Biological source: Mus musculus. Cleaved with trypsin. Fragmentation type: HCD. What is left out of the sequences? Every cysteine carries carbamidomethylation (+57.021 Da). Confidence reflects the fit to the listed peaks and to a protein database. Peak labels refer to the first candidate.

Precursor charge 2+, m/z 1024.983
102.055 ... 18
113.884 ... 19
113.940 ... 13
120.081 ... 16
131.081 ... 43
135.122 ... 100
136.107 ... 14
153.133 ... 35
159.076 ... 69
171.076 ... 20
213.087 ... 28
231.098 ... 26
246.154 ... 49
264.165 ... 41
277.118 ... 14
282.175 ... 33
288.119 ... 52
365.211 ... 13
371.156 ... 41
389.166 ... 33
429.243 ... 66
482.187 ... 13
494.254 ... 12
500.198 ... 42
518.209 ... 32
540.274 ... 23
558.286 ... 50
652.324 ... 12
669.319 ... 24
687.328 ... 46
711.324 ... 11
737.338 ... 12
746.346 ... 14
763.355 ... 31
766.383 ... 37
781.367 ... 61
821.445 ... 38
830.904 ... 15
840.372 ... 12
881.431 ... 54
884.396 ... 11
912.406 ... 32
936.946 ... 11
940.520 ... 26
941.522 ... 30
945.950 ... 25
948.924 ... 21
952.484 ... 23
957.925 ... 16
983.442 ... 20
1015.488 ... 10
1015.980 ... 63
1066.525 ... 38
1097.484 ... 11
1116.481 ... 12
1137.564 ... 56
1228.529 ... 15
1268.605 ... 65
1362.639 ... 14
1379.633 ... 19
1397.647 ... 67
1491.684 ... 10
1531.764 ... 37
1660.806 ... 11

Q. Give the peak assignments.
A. 153.13: y1+ +K[Label:13C(6)], 282.18: y2+ +E, 429.24: y3+ +F, 558.29: y4+ +E, 687.33: y5+ +E, 821.45: y6+ +K[Label:13C(6)], 952.48: y7+ +M, 1066.53: y8+ +N, 1137.56: y9+ +A, 1268.61: y10+ +M, 1397.65: y11+ +E, 1531.76: y12+ +K[Label:13C(6)], 766.38: y12++, 1660.81: y13+ +E, 830.90: y13++, 881.43: y14++ +T, 945.95: y15++ +E, 159.08: b2+ +SA, 288.12: b3+ +E, 389.17: b4+ +T, 518.21: b5+ +E, 652.32: b6+ +K[Label:13C(6)], 781.37: b7+ +E, 912.41: b8+ +M, 983.44: b9+ +A, 1097.48: b10+ +N, 1228.53: b11+ +M, 1362.64: b12+ +K[Label:13C(6)], 1491.68: b13+ +E, 746.35: b13++, 884.40: b15++ +EF, 948.92: b16++ +E, 135.12: y1-H2O+, 136.11: y1-NH3+, 264.17: y2-H2O+, 540.27: y4-H2O+, 669.32: y5-H2O+, 1379.63: y11-H2O+, 936.95: y15-H2O++, 371.16: b4-H2O+, 500.20: b5-H2O+, 763.36: b7-H2O+, 737.34: b13-H2O++, 131.08: a2+, 1015.98: precursor-H2O++, 213.09: int(ET-H2O), 231.10: int(ET), 277.12: int(EF), 365.21: int(TEK[Label:13C(6)]), 494.25: int(ETEK[Label:13C(6)]), 102.06: imm(E), 120.08: imm(F)

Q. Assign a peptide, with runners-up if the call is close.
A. SAETEK[Label:13C(6)]EMANMK[Label:13C(6)]EEFEK[Label:13C(6)]
Posterior probability: 99%

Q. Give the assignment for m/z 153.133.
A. At m/z 153.133 the ion is y1+, which denotes the last residue (K), charge 1+.

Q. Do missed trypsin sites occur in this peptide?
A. No site was missed.

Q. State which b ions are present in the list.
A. b2, b3, b4, b5, b6, b7, b8, b9, b10, b11, b12, b13, b15 and b16.

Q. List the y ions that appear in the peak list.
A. y1, y2, y3, y4, y5, y6, y7, y8, y9, y10, y11, y12, y13, y14 and y15.